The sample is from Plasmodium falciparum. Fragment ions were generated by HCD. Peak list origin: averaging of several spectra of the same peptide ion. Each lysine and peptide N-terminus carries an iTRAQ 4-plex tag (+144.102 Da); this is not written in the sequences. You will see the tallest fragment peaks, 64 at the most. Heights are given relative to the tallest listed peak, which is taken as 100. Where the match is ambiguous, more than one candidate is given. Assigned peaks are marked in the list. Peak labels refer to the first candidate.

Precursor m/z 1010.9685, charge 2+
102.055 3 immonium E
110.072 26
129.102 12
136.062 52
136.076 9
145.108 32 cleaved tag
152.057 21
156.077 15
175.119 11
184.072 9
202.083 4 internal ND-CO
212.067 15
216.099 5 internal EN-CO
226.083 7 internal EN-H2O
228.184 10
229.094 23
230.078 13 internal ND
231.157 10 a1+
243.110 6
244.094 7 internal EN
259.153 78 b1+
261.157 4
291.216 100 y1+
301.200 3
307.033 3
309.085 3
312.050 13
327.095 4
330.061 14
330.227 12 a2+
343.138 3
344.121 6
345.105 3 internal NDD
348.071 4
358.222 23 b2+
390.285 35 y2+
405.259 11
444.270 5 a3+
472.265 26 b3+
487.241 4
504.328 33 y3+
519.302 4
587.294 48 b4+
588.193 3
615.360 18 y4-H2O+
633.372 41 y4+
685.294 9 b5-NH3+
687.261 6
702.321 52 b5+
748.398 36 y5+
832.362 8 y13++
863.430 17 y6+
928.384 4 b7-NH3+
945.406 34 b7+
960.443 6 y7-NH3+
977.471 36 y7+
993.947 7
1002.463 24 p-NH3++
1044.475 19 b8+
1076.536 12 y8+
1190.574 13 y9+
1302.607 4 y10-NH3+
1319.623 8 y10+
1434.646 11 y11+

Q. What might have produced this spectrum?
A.
* NVNDDENVNDDENVK, 99%